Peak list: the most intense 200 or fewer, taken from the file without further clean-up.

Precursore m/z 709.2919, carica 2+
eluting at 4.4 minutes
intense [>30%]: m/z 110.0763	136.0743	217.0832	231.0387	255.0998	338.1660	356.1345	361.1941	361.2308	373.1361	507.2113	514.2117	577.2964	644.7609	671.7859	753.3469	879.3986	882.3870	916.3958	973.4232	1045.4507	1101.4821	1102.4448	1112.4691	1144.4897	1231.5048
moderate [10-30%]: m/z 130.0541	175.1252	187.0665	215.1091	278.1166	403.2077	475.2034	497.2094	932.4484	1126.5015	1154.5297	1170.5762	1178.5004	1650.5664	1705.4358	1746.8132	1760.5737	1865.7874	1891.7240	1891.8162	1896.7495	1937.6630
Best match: ADEGYC[+305.0682]LSVR
Confidence in the match: long shot
Alternative assignments: none found
Measured neutral mass: 1416.569 Da
What each peak is: 136.0743 -> Y immonium, 373.1361 -> b4, 514.2117 -> y6-18^2, 882.3870 -> y5, 1045.4507 -> y6, 1102.4448 -> y7, 1231.5048 -> y8

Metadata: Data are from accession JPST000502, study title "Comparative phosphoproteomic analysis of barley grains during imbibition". Recorded for this sample: organism: Hordeum vulgare; strain: Golden Promise; material: embryo; extract: phosphopeptide enrichment (HAMMOC, titania). Proteins were cut into peptides with trypsin. The mass spectrometer was TripleTOF 5600.